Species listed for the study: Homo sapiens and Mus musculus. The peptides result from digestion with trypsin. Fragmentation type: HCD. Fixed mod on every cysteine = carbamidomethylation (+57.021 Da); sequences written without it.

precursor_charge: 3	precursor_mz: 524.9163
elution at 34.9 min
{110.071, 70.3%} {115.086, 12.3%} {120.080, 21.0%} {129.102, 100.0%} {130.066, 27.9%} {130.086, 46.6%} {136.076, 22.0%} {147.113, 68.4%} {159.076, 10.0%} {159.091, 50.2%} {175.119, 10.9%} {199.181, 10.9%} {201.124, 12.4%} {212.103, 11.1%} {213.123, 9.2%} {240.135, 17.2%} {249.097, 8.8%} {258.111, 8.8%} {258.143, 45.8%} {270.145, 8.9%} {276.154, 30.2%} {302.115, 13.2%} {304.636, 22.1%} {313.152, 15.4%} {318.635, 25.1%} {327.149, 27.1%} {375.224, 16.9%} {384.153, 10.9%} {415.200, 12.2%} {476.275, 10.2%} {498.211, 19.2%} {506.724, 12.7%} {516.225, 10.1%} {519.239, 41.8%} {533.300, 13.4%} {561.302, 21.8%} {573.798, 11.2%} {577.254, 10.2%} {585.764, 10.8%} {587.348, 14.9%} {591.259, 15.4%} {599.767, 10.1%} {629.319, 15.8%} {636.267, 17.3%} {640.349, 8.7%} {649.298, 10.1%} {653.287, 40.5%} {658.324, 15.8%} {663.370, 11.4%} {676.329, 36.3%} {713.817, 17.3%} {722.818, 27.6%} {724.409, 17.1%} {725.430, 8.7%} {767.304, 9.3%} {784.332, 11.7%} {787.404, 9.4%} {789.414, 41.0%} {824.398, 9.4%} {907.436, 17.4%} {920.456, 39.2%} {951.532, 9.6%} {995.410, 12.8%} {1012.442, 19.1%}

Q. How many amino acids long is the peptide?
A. Residue count: 12.

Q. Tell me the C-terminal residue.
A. K, lysine.

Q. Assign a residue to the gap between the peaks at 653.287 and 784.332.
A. Between the peaks lies a gap of 131.045, matching methionine (M), for which the residue mass is 131.040.

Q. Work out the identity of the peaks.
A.
y1: 147.113
y2: 276.154
y3: 375.224
y4: 561.302
y5: 676.329
y6: 789.414
y7: 920.456
y11^2: 722.818
b2: 258.143
b4: 516.225
b5: 653.287
b5^2: 327.149
b6: 784.332
b8: 1012.442
b8^2: 506.724
b9^2: 599.767
b10^2: 649.298
b11^2: 713.817
y1-H2O: 129.102
y1-NH3: 130.086
y2-NH3^2: 130.066
y5-H2O: 658.324
b2-H2O: 240.135
b5-NH3: 636.267
b5-NH3^2: 318.635
b6-NH3: 767.304
b6-NH3^2: 384.153
b8-NH3: 995.410
prec-NH3^3: 519.239
internal-DW: 302.115
internal-IDW: 415.200
imm H: 110.071
imm W: 159.091

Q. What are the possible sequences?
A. KEEEHMIDWVEK
Probability correct: 0.99
Close rivals: none

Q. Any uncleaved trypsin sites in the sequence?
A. No cut occurred after K1, so the count is 1.

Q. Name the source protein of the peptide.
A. ATP synthase peripheral stalk subunit b, mitochondrial (Atp5pb, Q9CQQ7, Mus musculus), residues 210 to 221.